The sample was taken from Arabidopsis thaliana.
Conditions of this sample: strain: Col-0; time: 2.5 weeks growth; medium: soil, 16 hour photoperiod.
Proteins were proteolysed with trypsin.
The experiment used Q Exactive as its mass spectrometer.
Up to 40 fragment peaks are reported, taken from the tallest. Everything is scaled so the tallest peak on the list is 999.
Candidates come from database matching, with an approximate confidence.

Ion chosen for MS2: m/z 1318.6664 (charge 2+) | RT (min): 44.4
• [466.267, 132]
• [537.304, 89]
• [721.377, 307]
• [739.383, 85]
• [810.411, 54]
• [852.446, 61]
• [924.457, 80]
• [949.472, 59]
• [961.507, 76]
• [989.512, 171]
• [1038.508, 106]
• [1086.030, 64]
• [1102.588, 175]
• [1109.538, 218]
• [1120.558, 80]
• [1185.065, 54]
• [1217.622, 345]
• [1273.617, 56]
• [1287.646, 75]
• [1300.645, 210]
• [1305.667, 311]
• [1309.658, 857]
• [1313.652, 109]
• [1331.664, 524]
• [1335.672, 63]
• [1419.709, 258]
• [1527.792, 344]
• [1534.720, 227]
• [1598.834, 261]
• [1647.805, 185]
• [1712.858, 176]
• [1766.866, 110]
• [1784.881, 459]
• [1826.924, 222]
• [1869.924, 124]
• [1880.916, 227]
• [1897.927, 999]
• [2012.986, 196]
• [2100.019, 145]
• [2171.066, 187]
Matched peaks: 466.267 -> y4 | 537.304 -> y5 +A | 739.383 -> y6 +W[Oxidation] | 810.411 -> y7 +A | 924.457 -> y8 +N | 1038.508 -> y9 +N | 1109.538 -> y10 +A | 1305.667 -> y12 +PV | 1419.709 -> y13 +N | 1534.720 -> y14 +D | 1647.805 -> y15 +L | 1784.881 -> y16 +H | 2012.986 -> y18 +LD | 1120.558 -> y20++ +NL | 1185.065 -> y21++ +E | 852.446 -> b8 | 989.512 -> b9 +H | 1102.588 -> b10 +L | 1217.622 -> b11 +D | 1331.664 -> b12 +N | 1527.792 -> b14 +PV | 1598.834 -> b15 +A | 1712.858 -> b16 +N | 1826.924 -> b17 +N | 1897.927 -> b18 +A | 949.472 -> b18++ | 2100.019 -> b19 +W[Oxidation] | 2171.066 -> b20 +A | 1086.030 -> b20++ | 721.377 -> y6-H2O | 1287.646 -> y12-H2O | 1766.866 -> y16-H2O | 1313.652 -> b12-H2O | 1880.916 -> b18-NH3 | 961.507 -> a9 | 1309.658 -> prec-H2O++
Possible peptides:
- GPLENLLDHLDNPVANNAW[Oxidation]AFATK	90%
Mods: oxidation on W19 | Chemical formula: C118H178N32O37 | Calculated monoisotopic mass: 2635.3031 Da | Mass error: +5.8 ppm | Cleavages seen: 15 of 23 | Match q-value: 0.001 | From protein: Chlorophyll a-b binding protein 3, chloroplastic (LHCB3, Q9S7M0) | Measured neutral mass: 2635.318 Da | Stretches of unproven order: G1-L3, N5-L6, L7-D8, P13-V14, F21-K24